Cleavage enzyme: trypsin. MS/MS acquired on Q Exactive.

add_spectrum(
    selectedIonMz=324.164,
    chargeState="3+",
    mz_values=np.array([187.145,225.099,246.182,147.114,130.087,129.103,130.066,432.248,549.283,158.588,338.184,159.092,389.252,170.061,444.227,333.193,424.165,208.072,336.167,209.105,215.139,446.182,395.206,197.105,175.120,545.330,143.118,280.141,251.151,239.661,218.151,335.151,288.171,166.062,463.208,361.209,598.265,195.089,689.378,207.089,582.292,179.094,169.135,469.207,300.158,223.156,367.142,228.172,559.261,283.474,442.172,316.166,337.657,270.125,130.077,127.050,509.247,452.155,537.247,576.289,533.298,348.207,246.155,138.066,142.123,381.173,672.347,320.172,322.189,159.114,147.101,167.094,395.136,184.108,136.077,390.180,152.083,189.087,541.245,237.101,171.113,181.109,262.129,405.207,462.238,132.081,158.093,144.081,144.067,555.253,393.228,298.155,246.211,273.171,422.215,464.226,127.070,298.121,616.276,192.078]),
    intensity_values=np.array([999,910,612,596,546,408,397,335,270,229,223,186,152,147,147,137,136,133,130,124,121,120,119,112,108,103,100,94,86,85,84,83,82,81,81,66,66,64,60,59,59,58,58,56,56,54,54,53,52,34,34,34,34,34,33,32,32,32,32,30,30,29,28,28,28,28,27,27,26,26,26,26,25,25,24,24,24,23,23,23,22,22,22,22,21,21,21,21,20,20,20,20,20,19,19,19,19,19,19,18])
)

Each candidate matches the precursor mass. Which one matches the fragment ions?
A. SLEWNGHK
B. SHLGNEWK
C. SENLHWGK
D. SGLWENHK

The answer is SHLGNEWK, option B.

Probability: 0.99
Peak assignments: 147.114 [y1], 333.193 [y2], 462.238 [y3], 576.289 [y4], 225.099 [b2], 338.184 [b3], 395.206 [b4], 509.247 [b5], 129.103 [y1-H2O], 130.087 [y1-NH3], 316.166 [y2-NH3], 158.588 [y2-NH3++], 444.227 [y3-H2O], 559.261 [y4-NH3], 616.276 [y5-NH3], 207.089 [b2-H2O], 320.172 [b3-H2O], 197.105 [a2], 422.215 [internal HLGN], 159.092 [imm(W)]